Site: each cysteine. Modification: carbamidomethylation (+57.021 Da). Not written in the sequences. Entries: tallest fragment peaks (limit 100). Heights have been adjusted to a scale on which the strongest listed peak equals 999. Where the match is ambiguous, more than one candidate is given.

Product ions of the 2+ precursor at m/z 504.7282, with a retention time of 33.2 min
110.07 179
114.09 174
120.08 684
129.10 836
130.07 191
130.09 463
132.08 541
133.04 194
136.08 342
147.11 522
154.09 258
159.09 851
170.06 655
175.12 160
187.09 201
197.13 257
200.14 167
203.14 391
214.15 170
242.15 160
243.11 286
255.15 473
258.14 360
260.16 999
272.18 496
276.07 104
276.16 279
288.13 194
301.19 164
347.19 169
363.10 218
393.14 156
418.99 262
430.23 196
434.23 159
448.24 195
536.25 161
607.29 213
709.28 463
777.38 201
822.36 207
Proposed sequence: WICDSAEK
Chance of being right: 99%
Runners-up: nothing close
Chemical formula: C43H65N11O15S; Calculated monoisotopic mass: 1007.4382 Da; Explained intensity: 39%; Protein match: CCN family member 3 (CCN3, A0A9L0RFQ0); Stretches of unproven order: C3-D4
Assigned peaks: {"y1-H2O": 129.10, "y1-NH3": 130.09, "imm(C(cam))": 133.04, "y1": 147.11, "imm(W)": 159.09, "y2-H2O": 258.14, "a2": 272.18, "y2": 276.16, "y3": 347.19, "int. CDS": 363.10, "y4": 434.23, "y6": 709.28, "y7": 822.36}

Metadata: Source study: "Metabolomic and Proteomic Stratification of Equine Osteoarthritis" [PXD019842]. This sample is of Equus caballus origin. Digestion of the proteins employed trypsin. Acquisition instrument: Q Exactive.